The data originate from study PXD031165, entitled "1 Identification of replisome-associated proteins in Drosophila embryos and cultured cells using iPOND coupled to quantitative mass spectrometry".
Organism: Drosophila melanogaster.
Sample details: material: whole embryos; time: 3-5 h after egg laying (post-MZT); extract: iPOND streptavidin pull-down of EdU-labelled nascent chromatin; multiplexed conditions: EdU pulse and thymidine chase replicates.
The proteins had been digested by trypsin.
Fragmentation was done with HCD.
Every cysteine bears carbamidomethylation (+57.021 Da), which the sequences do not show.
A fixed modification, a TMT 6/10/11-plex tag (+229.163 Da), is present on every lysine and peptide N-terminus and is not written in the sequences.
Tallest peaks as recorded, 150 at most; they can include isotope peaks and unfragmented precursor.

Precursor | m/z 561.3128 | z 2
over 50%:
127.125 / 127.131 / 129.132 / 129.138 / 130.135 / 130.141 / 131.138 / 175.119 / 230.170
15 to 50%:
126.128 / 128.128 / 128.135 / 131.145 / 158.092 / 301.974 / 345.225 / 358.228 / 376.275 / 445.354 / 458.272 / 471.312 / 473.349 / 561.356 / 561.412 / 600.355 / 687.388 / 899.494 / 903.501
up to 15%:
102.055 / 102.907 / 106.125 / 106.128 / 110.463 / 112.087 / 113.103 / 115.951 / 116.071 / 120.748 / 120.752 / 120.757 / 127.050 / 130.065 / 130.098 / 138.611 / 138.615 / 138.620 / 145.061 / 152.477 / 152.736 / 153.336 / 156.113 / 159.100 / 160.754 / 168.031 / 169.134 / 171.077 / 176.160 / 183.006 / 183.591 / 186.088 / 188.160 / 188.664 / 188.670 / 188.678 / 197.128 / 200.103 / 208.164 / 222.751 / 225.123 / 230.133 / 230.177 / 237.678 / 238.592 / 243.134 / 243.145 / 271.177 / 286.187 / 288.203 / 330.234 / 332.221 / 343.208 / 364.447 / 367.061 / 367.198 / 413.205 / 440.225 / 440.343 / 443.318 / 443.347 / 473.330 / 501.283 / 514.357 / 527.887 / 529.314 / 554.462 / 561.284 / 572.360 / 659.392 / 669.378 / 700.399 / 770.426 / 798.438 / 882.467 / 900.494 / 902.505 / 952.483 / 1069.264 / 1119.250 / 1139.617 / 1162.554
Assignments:
175.119: y1 +R
288.203: y2 +I
358.228: b1 +Q
471.312: b2 +L
600.355: b3 +E
687.388: b4 +S
158.092: y1-NH3
271.177: y2-NH3
458.272: y4-CH4SO
700.399: y6-CH4SO
669.378: b4-H2O
770.426: b5-CH4SO
330.234: a1
443.318: a2
572.360: a3
659.392: a4
529.314: precursor-CH4SO^2
102.055: E immonium
112.087: R-NH3 immonium
230.170: whole tag
126.128: reporter ion
127.125: reporter ion
127.131: reporter ion
128.128: reporter ion
128.135: reporter ion
129.132: reporter ion
129.138: reporter ion
130.135: reporter ion
130.141: reporter ion
131.138: reporter ion
131.145: reporter ion
Proposed sequence: QLESM(ox)IR [almost certain]
Modifications: oxidation on M5; Monoisotopic mass: 1120.6113 Da; Measured neutral mass: 1120.611 Da